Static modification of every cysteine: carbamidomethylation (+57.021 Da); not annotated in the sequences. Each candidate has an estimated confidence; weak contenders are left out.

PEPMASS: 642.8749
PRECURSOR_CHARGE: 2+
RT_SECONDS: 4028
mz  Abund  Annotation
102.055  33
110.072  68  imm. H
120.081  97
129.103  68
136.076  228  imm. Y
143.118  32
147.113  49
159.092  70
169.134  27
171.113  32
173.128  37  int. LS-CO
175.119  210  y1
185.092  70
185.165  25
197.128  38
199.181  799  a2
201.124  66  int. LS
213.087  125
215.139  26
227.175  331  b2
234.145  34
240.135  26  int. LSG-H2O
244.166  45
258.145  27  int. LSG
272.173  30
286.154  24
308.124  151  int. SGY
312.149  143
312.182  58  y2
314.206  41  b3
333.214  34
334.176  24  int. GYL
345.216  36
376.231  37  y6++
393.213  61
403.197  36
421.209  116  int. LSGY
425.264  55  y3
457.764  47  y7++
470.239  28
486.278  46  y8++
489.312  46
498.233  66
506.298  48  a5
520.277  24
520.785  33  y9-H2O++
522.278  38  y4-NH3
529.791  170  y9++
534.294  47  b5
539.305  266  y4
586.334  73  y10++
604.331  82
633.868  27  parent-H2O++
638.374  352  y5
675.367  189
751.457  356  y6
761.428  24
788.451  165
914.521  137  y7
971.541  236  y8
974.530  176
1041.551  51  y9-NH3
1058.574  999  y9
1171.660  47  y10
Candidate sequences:
- LLSGYLVNLHR - secure, 99%
Modified residues: none; Theoretical neutral mass: 1283.7350 Da; Precursor error: +0.2 ppm; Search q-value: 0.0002; Observed mass: 1283.735 Da
Further peaks fit a co-eluting peptide: DPVWIADGVVSK (2+, m/z 643.34): y1 147.113, b2 213.087, y2 234.145, y3 333.214, b4 498.233, y6 604.331, y7 675.367, y8 788.451, y9 974.530

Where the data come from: In terms of species, the sample is from Methylocystis hydrogenophila. Sample conditions: strain: SC2; material: cells. The peptides result from digestion with trypsin. Mass spectrometer used: Q Exactive.